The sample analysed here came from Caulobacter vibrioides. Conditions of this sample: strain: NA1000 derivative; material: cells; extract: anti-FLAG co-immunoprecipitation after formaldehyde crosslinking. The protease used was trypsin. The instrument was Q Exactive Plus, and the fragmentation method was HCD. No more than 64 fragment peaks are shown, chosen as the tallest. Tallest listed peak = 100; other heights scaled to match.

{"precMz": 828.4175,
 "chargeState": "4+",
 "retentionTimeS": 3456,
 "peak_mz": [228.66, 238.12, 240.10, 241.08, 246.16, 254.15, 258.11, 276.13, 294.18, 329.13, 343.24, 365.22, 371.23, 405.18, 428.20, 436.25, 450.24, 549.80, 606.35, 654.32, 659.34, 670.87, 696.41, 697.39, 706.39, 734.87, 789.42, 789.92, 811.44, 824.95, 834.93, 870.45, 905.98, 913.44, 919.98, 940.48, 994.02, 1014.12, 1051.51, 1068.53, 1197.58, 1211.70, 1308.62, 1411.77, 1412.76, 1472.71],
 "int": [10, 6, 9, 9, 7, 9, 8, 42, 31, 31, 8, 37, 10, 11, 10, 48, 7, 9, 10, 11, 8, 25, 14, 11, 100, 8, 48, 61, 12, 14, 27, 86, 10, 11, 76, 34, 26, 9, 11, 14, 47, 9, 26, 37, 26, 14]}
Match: ISAVKPEHHVIEAPC(+57.02)AVFQEQEDFIAAFK
Match probability: 0.99
Close rivals: none
Molecular formula: C151H228N38O44S; Explained intensity: 76%; Source protein: Phosphogluconate dehydratase (edd, A0A0H3CB86); Taxon: Caulobacter vibrioides; Precursor neutral mass: 3309.641 Da
Fragment matches:
* 240.10 = internal-QE-H2O
* 254.15 = b3-H2O
* 258.11 = internal-QE
* 276.13 = internal-FQ
* 294.18 = y2
* 329.13 = internal-APC(+57.02)
* 343.24 = a4
* 365.22 = y3
* 371.23 = b4
* 405.18 = internal-FQE
* 428.20 = internal-PC(+57.02)AV
* 436.25 = y4
* 549.80 = b10^2+
* 606.35 = b11^2+
* 654.32 = y11-H2O^2+
* 670.87 = b12^2+
* 696.41 = y6
* 697.39 = b13-H2O^2+
* 706.39 = b13^2+
* 811.44 = y7
* 834.93 = b15^2+
* 870.45 = b16^2+
* 919.98 = b17^2+
* 940.48 = y8
* 1051.51 = y9-NH3
* 1068.53 = y9
* 1197.58 = y10
* 1211.70 = b11
* 1308.62 = y11-NH3
* 1411.77 = b13
* 1472.71 = y12